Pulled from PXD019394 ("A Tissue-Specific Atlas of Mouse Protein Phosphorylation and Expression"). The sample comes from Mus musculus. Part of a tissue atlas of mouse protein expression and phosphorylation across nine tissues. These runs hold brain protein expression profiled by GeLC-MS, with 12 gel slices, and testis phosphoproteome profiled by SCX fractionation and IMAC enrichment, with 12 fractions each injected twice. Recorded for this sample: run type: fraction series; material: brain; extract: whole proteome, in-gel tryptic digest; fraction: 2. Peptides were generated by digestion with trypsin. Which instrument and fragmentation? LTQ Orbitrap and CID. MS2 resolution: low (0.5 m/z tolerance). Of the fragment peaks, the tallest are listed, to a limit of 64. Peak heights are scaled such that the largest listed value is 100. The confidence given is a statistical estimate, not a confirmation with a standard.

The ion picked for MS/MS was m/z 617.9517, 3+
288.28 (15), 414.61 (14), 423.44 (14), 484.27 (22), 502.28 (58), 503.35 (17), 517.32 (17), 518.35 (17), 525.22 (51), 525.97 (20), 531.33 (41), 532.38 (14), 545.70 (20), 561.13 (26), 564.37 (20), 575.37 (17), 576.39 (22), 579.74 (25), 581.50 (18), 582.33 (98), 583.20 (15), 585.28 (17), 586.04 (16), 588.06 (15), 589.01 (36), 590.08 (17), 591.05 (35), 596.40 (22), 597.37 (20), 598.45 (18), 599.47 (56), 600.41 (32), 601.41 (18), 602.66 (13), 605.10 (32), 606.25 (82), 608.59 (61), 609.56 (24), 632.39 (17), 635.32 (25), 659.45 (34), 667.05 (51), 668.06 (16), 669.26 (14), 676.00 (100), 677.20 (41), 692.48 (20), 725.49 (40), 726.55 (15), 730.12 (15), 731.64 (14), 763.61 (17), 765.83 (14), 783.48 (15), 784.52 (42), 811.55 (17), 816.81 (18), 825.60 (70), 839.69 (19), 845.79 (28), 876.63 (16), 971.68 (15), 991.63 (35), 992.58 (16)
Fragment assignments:
y2 +LR	288.28
y4 +NE	531.33
y5 +Q	659.45
y7^2 +GE	423.44
y10^2 +DSE	589.01
y11^2 +S	632.39
y12^2 +S	676.00
y13^2 +V	725.49
y15^2 +SL	825.60
b5	502.28
b16^2	839.69
b5-H2O	484.27
b5 isotope	503.35
y4 isotope	532.38
Candidate: AMSLVSSDSEGEQNELR
Reliability: high, 99%
Other possibilities: none found
Mods: none | Calculated monoisotopic mass: 1850.8316 Da | Precursor error: +0.9 ppm | Share of listed intensity explained: 28% | Bond coverage: 10 of 16 | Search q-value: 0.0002 | Order taken from the database: A1-M2, S3-L4, D8-E10, G11-E12, N14-E15